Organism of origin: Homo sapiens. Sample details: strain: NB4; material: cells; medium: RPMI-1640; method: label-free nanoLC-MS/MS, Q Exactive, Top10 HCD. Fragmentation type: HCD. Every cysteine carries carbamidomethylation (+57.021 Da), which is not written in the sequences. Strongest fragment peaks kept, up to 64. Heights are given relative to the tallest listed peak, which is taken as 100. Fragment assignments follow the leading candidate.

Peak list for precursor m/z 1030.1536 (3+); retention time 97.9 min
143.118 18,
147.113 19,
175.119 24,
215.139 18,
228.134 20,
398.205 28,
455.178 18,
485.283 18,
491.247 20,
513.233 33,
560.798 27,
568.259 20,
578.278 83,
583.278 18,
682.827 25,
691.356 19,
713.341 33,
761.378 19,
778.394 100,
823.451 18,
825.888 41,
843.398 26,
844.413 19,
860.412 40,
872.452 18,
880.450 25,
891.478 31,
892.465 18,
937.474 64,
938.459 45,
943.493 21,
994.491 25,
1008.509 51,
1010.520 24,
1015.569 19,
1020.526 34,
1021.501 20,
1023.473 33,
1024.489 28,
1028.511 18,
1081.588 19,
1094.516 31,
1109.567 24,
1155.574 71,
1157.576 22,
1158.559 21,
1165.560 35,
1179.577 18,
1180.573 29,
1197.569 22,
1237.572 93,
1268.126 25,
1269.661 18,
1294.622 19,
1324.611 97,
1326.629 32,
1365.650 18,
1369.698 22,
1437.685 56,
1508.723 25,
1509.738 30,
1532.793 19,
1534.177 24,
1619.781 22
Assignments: 147.113 [y1], 491.247 [y4], 578.278 [y5], 691.356 [y6], 778.394 [y7], 891.478 [y8], 1020.526 [y9], 1237.572 [y11], 1324.611 [y12], 1437.685 [y13], 1508.723 [y14], 398.205 [b4], 513.233 [b5], 713.341 [b7], 860.412 [b8], 1023.473 [b9], 1094.516 [b10], 1165.560 [b11], 761.378 [y7-NH3], 1619.781 [y15-NH3], 1024.489 [y20-NH3^2], 843.398 [b8-NH3], 1509.738 [y14+i]
Best candidate: PSNVDSLFYAAQASQALSGCEISISNETK selected as M+1 (fair, 75%); PSNVDSLFYAAQASQ[Deamidated]ALSGCEISISNETK (speculative, 10%); none of these (speculative, 15%)
The extra dalton could be deamidation or an isotope peak.